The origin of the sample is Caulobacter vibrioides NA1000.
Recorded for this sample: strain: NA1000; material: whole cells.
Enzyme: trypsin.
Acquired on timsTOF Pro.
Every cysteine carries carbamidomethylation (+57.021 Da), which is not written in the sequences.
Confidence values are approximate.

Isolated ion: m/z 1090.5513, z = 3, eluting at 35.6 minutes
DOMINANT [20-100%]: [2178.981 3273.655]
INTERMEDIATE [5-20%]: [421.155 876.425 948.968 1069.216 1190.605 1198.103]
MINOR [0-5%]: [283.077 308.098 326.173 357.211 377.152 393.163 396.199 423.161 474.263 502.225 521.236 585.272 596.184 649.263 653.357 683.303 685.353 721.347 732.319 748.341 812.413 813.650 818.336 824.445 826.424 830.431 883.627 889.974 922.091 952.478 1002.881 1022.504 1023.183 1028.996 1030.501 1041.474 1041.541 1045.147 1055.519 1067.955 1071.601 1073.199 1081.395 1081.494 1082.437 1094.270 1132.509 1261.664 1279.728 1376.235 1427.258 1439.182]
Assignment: M[Oxidation]CLVEVKPGPPKPQASCALPAAEGQEIFTK, probability 0.60
Neutral mass: 3268.632 Da
Peaks accounted for: y9 = 1022.504, y11 = 1190.605, y24^2 = 1261.664, b3 = 421.155, b5 = 649.263, b6 = 748.341, b7 = 876.425, b9 = 1030.501, a3 = 393.163, precursor-CH4SO^3 = 1069.216